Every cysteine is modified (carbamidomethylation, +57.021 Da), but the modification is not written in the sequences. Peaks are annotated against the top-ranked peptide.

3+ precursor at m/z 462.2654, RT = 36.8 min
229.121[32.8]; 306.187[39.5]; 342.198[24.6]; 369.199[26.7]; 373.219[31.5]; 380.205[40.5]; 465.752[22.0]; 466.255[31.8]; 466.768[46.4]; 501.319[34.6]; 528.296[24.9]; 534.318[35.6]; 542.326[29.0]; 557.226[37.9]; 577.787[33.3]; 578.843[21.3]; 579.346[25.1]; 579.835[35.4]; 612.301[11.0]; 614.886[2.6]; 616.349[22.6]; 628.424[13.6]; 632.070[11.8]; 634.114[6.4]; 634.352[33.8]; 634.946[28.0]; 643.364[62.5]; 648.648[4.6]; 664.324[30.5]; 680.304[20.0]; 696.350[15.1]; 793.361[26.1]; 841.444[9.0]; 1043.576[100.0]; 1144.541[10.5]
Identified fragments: 501.32 (y5+), 616.35 (y6+), 465.75 (y9++), 1043.58 (y10+), 578.84 (y11++), 643.36 (y12++), 229.12 (b2+), 342.20 (b3+), 841.44 (y8-H2O+), 634.35 (y12-H2O++), 579.35 (y11++ iso1)
Ranked matches: {"VELLADKN(+0.98)GGLVR": "99%"}
Precursor mass error: +1.6 ppm
Explained intensity: 40%
Bonds covered: 6 of 12
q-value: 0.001
Species: Chlamydomonas reinhardtii

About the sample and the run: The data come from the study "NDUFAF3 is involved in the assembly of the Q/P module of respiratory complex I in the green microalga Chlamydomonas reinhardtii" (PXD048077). Sample organism: Chlamydomonas reinhardtii. Experimental condition: material: purified mitochondria; extract: immunoprecipitation eluate. Protease: trypsin. Spectra from Q Exactive.